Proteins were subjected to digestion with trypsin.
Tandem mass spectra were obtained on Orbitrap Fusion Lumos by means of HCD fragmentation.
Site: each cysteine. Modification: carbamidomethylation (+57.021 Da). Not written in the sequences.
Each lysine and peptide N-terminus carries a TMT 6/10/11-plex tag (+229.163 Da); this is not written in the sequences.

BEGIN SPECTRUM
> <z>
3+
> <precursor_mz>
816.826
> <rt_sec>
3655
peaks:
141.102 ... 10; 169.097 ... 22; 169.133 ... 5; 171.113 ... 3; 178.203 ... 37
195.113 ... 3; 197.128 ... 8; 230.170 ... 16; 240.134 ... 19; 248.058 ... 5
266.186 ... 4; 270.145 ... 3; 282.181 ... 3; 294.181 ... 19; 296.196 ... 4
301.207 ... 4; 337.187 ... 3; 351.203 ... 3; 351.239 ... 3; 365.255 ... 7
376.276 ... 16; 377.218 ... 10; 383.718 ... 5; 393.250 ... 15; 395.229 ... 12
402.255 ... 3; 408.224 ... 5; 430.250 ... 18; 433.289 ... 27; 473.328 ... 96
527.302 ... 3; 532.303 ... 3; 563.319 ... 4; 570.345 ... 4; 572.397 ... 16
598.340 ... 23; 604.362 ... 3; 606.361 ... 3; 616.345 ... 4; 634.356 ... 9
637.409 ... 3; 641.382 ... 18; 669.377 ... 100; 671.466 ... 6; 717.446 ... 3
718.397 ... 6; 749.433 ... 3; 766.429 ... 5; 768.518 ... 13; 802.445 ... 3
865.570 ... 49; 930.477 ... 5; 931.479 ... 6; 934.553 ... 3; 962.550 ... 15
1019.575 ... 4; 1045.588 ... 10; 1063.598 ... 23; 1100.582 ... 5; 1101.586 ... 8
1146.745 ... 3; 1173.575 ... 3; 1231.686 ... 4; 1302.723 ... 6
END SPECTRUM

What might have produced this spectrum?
{"AEPAAPPVTPAAPALPPVVPK": "very strong"}

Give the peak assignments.
669.377 b5, 473.328 y2, 865.570 y6, 433.289 y6++, 598.340 b4, 1063.598 b9, 169.097 int(PA), 240.134 int(PAA), 294.181 int(PPV), 430.250 b2, 641.382 a5, 572.397 y3, 230.170 tag ion, 376.276 y1, 962.550 b8, 393.250 int(PPVV), 768.518 y5, 395.229 int(PPVT), 141.102 int(PA-CO), 1045.588 b9-H2O, 197.128 int(PV), 1302.723 b12, 671.466 y4, 169.133 int(PV-CO), 766.429 b6, 408.224 int(PAAPA), 563.319 int(PPVTPA), 570.345 a4, 1231.686 b11, 301.207 b1, 296.196 int(PVV), 282.181 int(PAL), 934.553 a8, 337.187 int(PAAP), 270.145 int(TPA), 527.302 b3, 195.113 int(PP), 1146.745 y9, 402.255 a2
Probable second peptide in the scan: DYPLPDVAHVTM[Oxidation]LSASQK (3+), giving 718.397 b4, 749.433 y5, 930.477 b6, 1100.582 b8